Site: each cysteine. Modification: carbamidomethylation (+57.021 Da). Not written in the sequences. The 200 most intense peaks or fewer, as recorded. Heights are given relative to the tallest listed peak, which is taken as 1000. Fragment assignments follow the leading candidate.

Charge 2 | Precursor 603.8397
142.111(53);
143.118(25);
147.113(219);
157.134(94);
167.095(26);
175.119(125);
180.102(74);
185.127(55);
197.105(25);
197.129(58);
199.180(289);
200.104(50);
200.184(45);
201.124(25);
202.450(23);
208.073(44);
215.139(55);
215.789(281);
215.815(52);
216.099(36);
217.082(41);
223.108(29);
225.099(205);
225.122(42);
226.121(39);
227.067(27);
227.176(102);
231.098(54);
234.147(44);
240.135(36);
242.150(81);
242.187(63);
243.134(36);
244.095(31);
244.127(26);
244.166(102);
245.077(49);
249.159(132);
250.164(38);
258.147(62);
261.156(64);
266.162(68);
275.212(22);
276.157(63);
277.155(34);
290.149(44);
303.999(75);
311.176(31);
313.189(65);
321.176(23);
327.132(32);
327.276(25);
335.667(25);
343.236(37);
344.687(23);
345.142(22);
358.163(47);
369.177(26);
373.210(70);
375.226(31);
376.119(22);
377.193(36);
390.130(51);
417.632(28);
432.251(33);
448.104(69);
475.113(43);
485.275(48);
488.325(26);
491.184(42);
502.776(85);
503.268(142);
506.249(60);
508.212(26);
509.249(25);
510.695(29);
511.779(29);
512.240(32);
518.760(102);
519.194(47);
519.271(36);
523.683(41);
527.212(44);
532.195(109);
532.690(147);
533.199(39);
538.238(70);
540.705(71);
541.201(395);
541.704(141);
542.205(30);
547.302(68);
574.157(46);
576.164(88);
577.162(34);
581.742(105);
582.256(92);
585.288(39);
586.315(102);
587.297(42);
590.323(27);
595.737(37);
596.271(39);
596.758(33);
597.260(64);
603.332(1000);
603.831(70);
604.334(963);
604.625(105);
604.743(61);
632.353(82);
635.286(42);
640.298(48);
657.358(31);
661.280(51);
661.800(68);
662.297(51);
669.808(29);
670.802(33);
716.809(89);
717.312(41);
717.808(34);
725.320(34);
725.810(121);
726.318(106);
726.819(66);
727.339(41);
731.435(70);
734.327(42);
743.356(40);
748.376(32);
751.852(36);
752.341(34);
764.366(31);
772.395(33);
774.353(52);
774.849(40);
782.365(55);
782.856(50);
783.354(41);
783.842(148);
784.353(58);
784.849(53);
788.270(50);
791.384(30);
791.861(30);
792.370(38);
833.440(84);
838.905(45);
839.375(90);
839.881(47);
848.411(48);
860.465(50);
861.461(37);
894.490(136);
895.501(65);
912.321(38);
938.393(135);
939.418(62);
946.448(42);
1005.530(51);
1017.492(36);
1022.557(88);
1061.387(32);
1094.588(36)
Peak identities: y1 (147.113); a2 (157.134); b2 (185.127); y2 (275.212); b3 (313.189); y8-H2O++ (502.776); y8-NH3++ (503.268); y8++ (511.779); y9++ (547.302); y5 (632.353); y6 (731.435); y7 (894.490); y7 isotope (895.501); y8-NH3 (1005.530); y8 (1022.557)
Putative peptide: IAQYVEEVKK (99%)
Precursor mass error: -0.6 ppm
Share of listed intensity explained: 11%
Source protein: Syntaxin 2 (STX2, F1MNQ8)
Position in protein: 46-55
Precursor neutral mass: 1205.665 Da
Residues the ladder does not order: E6-V8

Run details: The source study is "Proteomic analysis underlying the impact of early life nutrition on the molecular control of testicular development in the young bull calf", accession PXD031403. The sample analysed here came from Bos taurus. The sample: material: testes parenchyma. Peptides were generated by digestion with trypsin. Spectra were recorded on Q Exactive using HCD fragmentation.